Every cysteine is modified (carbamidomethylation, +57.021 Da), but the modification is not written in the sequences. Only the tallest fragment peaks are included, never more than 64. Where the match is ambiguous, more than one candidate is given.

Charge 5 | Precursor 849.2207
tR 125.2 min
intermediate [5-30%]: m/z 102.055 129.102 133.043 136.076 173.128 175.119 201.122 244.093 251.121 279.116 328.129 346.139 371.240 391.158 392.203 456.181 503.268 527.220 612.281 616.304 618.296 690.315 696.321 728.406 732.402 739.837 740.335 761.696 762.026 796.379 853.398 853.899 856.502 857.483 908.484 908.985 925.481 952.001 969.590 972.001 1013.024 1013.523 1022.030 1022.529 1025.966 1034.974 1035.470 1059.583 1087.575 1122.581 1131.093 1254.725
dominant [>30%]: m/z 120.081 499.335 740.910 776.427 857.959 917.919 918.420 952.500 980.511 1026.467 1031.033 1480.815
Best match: M[+15.9949]FIID[-18.0106]KVDGDVCSLNEFSITGSTYAPEGEVLKNDKPVR - weak or M[+15.9949]FIIDKVD[-18.0106]GDVCSLNEFSITGSTYAPEGEVLKNDKPVR - very weak or M[+15.9949]FIIDKVDGD[-18.0106]VCSLNEFSITGSTYAPEGEVLKNDKPVR - very weak
The peaks do not settle the modification site.
Labelled peaks for the leading candidate: y1 +R = 175.119, y3 +PV = 371.240, y4 +K = 499.335, y6 +ND = 728.406, y7 +K = 856.502, y8 +L = 969.590, y11 +GEV = 1254.725, y13 +PE = 1480.815, y13^2+ = 740.910, y14^2+ +A = 776.427, y15^2+ +Y = 857.959, y16^2+ +T = 908.484, y17^2+ +S = 952.001, y18^2+ +G = 980.511, y19^2+ +T = 1031.033, y20^2+ +I = 1087.575, y21^2+ +S = 1131.093, b5 = 618.296, b11^2+ = 616.304, b12^2+ +C = 696.321, b13^2+ +S = 739.837, b14^2+ +L = 796.379, b15^2+ +N = 853.398, b16^2+ +E = 917.919, b18^2+ +FS = 1034.974, y13-17^2+ = 732.402, y18-17^2+ = 972.001, y19-18^2+ = 1022.030, y19-17^2+ = 1022.529, y21-17^2+ = 1122.581, b4-18 = 503.268, b18-18^2+ = 1025.966, b18-17^2+ = 1026.467, int(SL-28) = 173.128, int(SL) = 201.122, int(NE) = 244.093, immonium E = 102.055, immonium F = 120.081, immonium C(cam) = 133.043, immonium Y = 136.076, b13^2+ isotope = 740.335, b15^2+ isotope = 853.899, y16^2+ isotope = 908.985, b16^2+ isotope = 918.420, y17^2+ isotope = 952.500, b18^2+ isotope = 1035.470

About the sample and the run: Origin (species): Mus musculus. Sample details: genotype: wild type; material: skeletal muscle; extract: integral membrane fraction (carbonate-extracted); time: adult. Enzymatic digestion was performed using trypsin.